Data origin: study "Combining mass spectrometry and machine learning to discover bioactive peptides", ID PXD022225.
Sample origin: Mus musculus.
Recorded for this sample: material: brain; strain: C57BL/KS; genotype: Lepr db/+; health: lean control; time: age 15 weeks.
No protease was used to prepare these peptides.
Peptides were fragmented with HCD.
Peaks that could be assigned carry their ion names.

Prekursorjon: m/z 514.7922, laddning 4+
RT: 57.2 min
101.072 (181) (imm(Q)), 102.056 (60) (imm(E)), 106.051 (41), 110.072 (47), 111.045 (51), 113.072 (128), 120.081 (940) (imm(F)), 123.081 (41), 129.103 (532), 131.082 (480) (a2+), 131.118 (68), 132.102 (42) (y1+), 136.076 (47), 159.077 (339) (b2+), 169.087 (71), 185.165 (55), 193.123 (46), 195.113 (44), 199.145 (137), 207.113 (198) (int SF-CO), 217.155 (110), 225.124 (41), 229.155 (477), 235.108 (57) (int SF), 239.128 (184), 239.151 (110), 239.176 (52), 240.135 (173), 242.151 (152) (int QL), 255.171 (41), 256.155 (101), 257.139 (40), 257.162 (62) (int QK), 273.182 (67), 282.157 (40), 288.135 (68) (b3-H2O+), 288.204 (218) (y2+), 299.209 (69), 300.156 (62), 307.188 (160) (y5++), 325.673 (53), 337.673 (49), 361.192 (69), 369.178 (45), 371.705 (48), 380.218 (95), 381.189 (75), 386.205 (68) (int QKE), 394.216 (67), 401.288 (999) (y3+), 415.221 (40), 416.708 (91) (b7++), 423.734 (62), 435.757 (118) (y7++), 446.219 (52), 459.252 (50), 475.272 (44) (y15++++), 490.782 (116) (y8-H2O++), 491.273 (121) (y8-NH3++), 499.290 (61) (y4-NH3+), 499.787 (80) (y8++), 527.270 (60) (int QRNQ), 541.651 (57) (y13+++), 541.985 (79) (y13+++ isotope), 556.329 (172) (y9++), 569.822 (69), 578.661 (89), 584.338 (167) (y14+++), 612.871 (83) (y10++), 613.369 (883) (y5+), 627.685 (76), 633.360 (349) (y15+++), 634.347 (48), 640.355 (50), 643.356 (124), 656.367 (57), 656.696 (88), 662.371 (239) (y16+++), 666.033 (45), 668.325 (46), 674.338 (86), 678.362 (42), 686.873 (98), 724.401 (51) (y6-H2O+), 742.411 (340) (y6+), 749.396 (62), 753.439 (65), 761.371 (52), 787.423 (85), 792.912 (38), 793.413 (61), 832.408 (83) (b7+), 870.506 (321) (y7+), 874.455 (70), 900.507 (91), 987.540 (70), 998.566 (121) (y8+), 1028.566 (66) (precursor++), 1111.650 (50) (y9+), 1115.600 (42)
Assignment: ASFQRNQLLQKEPDLRL
Posterior probability: 0.99
Modified residues: none
Formula: C90H150N28O27
Monoisotopic mass: 2055.1225 Da
Precursor error: +8.3 ppm
Backbone bonds with an ion: 13 of 16
Organism: Mus musculus
Order not shown by the fragments: R5-Q7, P13-D14